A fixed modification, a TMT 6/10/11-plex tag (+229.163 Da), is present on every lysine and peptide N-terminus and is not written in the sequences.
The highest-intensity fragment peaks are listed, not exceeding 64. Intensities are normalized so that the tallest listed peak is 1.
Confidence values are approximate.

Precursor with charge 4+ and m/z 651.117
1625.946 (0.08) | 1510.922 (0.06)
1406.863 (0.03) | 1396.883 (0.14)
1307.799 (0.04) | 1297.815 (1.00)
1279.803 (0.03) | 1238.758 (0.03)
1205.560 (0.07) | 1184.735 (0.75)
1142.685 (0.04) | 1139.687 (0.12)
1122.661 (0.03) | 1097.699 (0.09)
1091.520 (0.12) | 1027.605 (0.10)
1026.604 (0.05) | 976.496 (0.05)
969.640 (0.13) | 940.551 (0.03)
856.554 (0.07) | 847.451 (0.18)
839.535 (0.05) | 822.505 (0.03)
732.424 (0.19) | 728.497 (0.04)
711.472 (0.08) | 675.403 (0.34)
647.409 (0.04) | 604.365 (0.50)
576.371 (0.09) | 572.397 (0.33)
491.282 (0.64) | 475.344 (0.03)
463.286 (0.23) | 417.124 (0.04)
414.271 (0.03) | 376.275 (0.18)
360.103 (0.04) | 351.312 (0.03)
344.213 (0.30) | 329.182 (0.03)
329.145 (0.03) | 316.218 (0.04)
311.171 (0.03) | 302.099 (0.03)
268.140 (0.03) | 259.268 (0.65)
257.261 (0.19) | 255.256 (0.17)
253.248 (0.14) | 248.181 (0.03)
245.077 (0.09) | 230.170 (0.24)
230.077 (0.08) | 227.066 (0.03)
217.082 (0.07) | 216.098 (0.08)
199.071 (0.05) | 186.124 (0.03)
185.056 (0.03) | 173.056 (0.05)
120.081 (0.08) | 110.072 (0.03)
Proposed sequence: NFLAGDEDNVISQIQRPVK - 0.99
Mods: only the fixed ones
Theoretical neutral mass: 2600.4328 Da
Explained intensity: 78%
Cleavages seen: 18 of 18
Measured neutral mass: 2600.439 Da
Residues whose order the peaks leave open: none
What each peak is: 1297.815 (y9) | 1184.735 (y8) | 491.282 (b2) | 604.365 (b3) | 675.403 (b4) | 572.397 (y3) | 344.213 (b1) | 230.170 (tag ion) | 463.286 (a2) | 732.424 (b5) | 376.275 (y1) | 847.451 (b6) | 1396.883 (y10) | 969.640 (y6) | 1091.520 (b8) | 576.371 (a3) | 245.077 (internal DE) | 1097.699 (y7) | 711.472 (y4-NH3) | 216.098 (internal SQ) | 1625.946 (y12) | 230.077 (internal DN) | 120.081 (immonium F) | 856.554 (y5) | 217.082 (internal DE-CO) | 1205.560 (b9) | 1510.922 (y11) | 976.496 (b7) | 839.535 (y5-NH3) | 173.056 (internal GD) | 728.497 (y4) | 316.218 (a1) | 647.409 (a4) | 360.103 (internal DED) | 417.124 (internal GDED) | 1279.803 (y9-H2O) | 475.344 (y2) | 329.182 (internal ISQ) | 311.171 (internal ISQ-H2O) | 302.099 (internal GDE) | 329.145 (internal DNV) | 227.066 (internal DE-H2O)

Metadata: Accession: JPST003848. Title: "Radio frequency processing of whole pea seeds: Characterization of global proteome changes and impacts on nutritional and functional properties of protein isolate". In terms of species, the sample is from Lathyrus oleraceus subsp. oleraceus. Recorded for this sample: material: seed protein isolate. Cleaved with trypsin. Spectra were acquired on Q Exactive.